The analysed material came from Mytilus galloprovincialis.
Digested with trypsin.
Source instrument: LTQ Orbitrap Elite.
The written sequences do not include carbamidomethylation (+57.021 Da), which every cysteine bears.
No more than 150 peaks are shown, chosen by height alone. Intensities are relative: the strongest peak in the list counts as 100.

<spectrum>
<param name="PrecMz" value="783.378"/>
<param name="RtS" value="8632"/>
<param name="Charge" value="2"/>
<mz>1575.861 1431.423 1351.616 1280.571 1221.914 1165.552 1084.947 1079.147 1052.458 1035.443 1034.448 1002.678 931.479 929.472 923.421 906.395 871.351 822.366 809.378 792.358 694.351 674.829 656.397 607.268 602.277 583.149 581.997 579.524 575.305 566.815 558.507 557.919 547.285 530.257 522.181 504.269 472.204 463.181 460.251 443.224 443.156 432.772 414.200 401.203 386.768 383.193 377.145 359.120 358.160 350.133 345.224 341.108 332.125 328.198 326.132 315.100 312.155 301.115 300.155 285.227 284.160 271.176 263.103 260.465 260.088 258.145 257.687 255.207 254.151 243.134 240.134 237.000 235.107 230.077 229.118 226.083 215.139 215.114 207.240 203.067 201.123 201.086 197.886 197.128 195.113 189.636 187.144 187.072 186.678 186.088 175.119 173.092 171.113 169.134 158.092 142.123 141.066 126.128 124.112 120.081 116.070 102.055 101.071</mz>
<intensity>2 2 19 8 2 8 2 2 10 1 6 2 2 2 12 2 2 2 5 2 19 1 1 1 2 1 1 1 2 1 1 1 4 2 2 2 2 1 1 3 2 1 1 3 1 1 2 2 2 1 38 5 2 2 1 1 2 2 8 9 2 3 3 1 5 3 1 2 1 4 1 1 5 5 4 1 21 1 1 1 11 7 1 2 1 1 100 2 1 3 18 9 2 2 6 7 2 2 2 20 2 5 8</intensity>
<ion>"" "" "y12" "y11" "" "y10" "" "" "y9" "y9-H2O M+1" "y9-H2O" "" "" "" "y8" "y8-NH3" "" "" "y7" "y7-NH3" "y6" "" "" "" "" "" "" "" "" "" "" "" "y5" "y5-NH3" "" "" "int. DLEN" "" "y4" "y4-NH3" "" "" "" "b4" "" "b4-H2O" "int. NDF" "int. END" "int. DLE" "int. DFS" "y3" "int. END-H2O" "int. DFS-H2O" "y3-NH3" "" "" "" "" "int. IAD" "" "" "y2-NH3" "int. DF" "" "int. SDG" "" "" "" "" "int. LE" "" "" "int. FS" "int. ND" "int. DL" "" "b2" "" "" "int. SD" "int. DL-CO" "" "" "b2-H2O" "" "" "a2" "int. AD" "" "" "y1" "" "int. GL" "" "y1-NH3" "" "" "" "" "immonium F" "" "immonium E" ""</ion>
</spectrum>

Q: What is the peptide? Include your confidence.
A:
#1 TIADLENDFSDGLR [firm]

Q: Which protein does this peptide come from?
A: Calponin-homology (CH) domain-containing protein (MGAL_10B092334A, A0A8B6CFZ5), residues 52 to 65; the same sequence is also encoded elsewhere (other genes: 1).